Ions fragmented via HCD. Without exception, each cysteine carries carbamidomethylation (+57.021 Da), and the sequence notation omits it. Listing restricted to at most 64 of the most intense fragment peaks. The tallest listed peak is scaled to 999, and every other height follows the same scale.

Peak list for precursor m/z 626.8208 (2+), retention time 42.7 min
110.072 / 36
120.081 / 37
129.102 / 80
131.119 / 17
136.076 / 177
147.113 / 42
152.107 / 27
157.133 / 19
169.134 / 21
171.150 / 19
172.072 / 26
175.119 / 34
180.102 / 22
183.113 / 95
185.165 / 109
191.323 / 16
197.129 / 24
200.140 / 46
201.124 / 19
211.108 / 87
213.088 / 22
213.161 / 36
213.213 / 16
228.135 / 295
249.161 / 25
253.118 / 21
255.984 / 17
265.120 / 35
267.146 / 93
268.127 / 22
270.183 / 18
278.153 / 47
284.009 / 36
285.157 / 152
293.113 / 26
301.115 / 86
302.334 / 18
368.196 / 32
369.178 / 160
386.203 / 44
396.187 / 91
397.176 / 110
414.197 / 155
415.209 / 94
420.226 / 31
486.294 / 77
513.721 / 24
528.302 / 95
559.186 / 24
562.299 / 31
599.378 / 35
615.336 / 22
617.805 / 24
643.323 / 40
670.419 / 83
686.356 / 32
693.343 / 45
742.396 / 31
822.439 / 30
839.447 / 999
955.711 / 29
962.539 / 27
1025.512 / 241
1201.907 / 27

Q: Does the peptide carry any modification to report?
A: None to report.

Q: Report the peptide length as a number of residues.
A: Residue count: 11.

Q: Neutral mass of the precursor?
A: 1251.627 Da = 2 × (m/z − 1.00728).

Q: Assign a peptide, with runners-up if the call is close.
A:
1) LNGEPVDLHMK (prob. 99%)

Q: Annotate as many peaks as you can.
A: 110.072 is H immonium; 129.102 is y1-H2O; 147.113 is y1; 169.134 is int(PV-CO); 172.072 is int(NG); 197.129 is int(PV); 200.140 is a2; 211.108 is b2-NH3; 228.135 is b2; 267.146 is b3-H2O; 268.127 is b3-NH3; 278.153 is y2; 285.157 is b3; 301.115 is int(NGE); 386.203 is a4; 396.187 is b4-H2O; 397.176 is b4-NH3; 414.197 is b4; 415.209 is y3; 420.226 is y7++; 528.302 is y4; 562.299 is int(PVDLH); 643.323 is y5; 693.343 is int(PVDLHM); 742.396 is y6; 839.447 is y7; 1025.512 is y9

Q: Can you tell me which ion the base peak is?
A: It is y7 at m/z 839.447: the last 7 residues (PVDLHMK), charge 1+.

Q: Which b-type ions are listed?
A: b2, b3 and b4.

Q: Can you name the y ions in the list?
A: y1, y2, y3, y4, y5, y6, y7 and y9.